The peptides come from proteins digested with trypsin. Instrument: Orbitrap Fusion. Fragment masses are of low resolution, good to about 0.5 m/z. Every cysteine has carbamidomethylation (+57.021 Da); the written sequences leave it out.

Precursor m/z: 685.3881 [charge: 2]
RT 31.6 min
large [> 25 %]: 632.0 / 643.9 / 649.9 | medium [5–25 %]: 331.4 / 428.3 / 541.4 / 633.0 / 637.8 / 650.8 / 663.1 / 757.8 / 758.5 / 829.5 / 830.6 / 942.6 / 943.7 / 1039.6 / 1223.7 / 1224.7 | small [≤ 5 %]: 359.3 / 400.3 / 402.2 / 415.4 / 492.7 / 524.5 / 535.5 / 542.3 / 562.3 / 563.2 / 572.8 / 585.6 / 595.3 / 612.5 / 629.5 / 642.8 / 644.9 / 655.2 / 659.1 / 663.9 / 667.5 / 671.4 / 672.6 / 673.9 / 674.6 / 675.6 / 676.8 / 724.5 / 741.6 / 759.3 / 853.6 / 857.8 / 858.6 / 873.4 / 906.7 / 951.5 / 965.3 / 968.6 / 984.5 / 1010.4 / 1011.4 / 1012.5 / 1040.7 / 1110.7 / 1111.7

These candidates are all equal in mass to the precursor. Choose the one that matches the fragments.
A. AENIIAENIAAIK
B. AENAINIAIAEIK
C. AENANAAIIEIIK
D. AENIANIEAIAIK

(A)

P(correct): 0.99
Marked peaks: 649.9 y12++, 829.5 y8, 942.6 y9, 758.5 y7, 1223.7 b12, 1039.6 b10, 541.4 b5, 943.7 y9 isotope, 1224.7 b12 isotope, 428.3 b4, 331.4 y3, 830.6 y8 isotope, 759.3 y7 isotope, 1040.7 b10 isotope, 402.2 y4, 629.5 y6, 595.3 b6-NH3, 724.5 b7-NH3, 1110.7 b11, 542.3 b5 isotope, 968.6 b9, 400.3 a4, 524.5 b5-NH3, 1111.7 b11 isotope